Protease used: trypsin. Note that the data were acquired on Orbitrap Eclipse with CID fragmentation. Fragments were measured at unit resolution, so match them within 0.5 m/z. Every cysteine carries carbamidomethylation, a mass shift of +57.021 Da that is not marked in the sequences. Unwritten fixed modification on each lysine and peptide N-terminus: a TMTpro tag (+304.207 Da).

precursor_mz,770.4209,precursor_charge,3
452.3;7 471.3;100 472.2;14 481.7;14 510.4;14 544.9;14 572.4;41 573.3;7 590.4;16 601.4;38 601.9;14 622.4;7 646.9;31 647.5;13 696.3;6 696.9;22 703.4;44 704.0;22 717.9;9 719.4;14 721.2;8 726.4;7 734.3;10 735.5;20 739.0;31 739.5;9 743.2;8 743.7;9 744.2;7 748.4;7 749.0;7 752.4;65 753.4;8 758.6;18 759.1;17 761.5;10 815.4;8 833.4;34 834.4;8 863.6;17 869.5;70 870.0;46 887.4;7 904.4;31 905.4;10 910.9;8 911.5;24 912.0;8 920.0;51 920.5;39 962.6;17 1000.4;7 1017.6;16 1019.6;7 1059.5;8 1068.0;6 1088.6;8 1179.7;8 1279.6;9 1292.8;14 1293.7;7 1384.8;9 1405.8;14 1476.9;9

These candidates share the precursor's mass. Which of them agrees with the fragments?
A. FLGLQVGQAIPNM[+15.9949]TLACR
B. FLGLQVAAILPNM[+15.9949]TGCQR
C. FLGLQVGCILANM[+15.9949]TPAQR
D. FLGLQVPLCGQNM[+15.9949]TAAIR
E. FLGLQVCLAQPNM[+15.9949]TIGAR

Option: C; peptide: FLGLQVGCILANM[+15.9949]TPAQR.

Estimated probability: 99%
Ions assigned: b1 452.3; y4 471.3; y4 M+1 472.2; b7++ 510.4; y5 572.4; y5 M+1 573.3; b8++ 590.4; b3 622.4; b9++ 646.9; b10++ 703.4; y6 719.4; b4 735.5; b11++ 739.0; y7-H2O 815.4; y7 833.4; y7 M+1 834.4; b5 863.6; b13++ 869.5; y8-NH3 887.4; y8 904.4; y8 M+1 905.4; b14++ 920.0; b6 962.6; y9-NH3 1000.4; y9 1017.6; b7 1019.6; b17++ 1068.0; b8 1179.7; b9 1292.8; b9 M+1 1293.7; b10 1405.8; b11 1476.9